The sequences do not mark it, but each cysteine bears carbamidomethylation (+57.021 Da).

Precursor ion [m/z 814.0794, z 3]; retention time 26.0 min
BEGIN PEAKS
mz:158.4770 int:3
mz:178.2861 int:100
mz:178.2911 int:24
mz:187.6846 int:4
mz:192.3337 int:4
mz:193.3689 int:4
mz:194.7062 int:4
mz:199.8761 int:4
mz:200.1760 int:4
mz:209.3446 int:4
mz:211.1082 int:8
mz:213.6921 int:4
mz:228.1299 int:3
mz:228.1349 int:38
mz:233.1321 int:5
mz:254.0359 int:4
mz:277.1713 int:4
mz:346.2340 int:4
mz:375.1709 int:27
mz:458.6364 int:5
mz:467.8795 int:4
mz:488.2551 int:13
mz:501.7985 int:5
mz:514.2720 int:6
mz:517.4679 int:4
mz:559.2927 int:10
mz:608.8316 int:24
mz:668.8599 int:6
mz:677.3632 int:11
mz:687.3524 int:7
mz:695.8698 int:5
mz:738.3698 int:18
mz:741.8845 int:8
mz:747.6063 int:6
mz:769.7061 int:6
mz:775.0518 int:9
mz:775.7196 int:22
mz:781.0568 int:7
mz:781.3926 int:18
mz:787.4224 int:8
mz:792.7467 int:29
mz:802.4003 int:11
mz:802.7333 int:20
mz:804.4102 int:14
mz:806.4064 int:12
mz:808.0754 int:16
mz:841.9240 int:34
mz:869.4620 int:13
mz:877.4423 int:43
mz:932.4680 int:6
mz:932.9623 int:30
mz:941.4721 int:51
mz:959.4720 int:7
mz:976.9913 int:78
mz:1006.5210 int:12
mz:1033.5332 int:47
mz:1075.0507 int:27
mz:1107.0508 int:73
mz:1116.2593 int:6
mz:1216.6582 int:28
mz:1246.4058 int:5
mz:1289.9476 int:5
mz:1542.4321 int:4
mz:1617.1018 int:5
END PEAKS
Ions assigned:
976.9913,y(19) 2+
1107.0508,y(21) 2+
941.4721,y(18) 2+
1033.5332,y(20) 2+
877.4423,y(17) 2+
228.1349,b(2)
841.9240,y(16) 2+
932.9623,y(18)-NH3 2+
792.7467,precursor-CH4SO 3+
1216.6582,y(12)
1075.0507,y(21)-CH4SO 2+
375.1709,b(3)
608.8316,y(12) 2+
738.3698,y(21) 3+
781.3926,y(22) 3+ isotope
808.0754,precursor-H2O 3+
488.2551,b(4)
869.4620,y(9)
806.4064,y(15) 2+
1006.5210,y(10)
677.3632,y(13) 2+
559.2927,b(5)
211.1082,b(2)-NH3
741.8845,y(14) 2+
687.3524,b(6)
781.0568,y(22) 3+
932.4680,y(18)-H2O 2+
Assignment: VQM(ox)LAQAAEEHPLHGGTGIAHTR
Confidence: 99%
Chemical formula: C103H166N34O33S
Theoretical neutral mass: 2439.2077 Da
Precursor error: +3.5 ppm
Organism: Escherichia coli

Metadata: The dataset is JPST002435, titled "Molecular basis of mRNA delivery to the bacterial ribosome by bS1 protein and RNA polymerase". Sample origin: Escherichia coli. The sample: fraction: peptide SEC fraction 8. The proteins were cleaved with trypsin. The measurements used Orbitrap Fusion Lumos as the mass spectrometer and HCD for fragmentation.